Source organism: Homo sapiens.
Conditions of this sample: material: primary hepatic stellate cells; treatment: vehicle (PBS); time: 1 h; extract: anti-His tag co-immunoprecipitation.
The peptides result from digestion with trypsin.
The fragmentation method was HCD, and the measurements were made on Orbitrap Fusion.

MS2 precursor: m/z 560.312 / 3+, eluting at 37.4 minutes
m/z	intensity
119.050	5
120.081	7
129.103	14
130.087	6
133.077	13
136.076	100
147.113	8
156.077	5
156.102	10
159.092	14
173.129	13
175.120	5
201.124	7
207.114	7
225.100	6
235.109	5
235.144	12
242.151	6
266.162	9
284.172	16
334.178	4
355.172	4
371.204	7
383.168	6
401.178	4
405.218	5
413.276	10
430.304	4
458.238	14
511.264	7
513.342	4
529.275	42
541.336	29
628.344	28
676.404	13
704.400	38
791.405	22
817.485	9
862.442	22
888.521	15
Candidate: K[Lactyl]VIQYLAYVASSHK [toss-up, 45%]; alternatively something unlisted [toss-up, 55%]
Observed mass: 1677.914 Da
Annotated peaks:
119.050	5	?
120.081	7	?
129.103	14	y1-H2O
130.087	6	y1-NH3
133.077	13	?
136.076	100	imm Y
147.113	8	y1
156.077	5	?
156.102	10	?
159.092	14	?
173.129	13	a1
175.120	5	?
201.124	7	?
207.114	7	internal AY-CO
225.100	6	internal SH
235.109	5	internal AY
235.144	12	?
242.151	6	internal IQ
266.162	9	y2-H2O
284.172	16	y2
334.178	4	internal AYV
355.172	4	?
371.204	7	y3
383.168	6	internal ASSH
401.178	4	?
405.218	5	internal IQY
413.276	10	b3
430.304	4	?
458.238	14	y4
511.264	7	y5-H2O
513.342	4	a4
529.275	42	y5
541.336	29	b4
628.344	28	y6
676.404	13	a5
704.400	38	b5
791.405	22	y7
817.485	9	b6
862.442	22	y8
888.521	15	b7